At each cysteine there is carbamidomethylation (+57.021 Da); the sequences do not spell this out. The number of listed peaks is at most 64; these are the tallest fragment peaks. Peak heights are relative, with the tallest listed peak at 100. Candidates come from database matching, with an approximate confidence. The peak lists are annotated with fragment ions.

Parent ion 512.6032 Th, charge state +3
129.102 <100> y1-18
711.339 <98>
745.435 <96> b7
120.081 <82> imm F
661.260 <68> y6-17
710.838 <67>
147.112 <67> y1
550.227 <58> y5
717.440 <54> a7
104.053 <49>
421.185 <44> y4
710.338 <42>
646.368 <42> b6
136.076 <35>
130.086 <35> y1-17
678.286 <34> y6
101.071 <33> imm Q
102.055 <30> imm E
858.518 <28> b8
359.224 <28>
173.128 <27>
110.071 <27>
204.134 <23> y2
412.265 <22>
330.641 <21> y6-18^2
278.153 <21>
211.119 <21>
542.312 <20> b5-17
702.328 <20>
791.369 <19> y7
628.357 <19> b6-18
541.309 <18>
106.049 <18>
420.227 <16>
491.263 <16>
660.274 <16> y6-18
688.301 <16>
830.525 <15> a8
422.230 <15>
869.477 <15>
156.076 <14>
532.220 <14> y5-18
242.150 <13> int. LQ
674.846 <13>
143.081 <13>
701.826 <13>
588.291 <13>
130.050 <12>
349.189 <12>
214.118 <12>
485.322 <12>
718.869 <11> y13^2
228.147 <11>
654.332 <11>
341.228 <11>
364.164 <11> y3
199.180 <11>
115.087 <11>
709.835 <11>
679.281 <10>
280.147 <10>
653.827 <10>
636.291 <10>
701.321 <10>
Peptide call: VFRVGSVLQEGCGK
Assignment confidence: very strong, 99%
Runners-up: none close
Calculated mass: 1534.7926 Da | Precursor mass error: -3.1 ppm | Explained intensity: 54% | Cleavages seen: 9 of 13 | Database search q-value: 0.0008 | Protein: Succinate dehydrogenase [ubiquinone] flavoprotein subunit, mitochondrial (SDHA, P31040)

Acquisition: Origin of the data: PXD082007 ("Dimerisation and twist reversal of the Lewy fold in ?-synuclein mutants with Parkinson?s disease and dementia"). The biological source of the sample is Homo sapiens. Sample conditions: material: brain; extract: sarkosyl-insoluble fraction; method: label-free LC-MS/MS, Q Exactive Plus. Protease: trypsin. The method of fragmentation was HCD.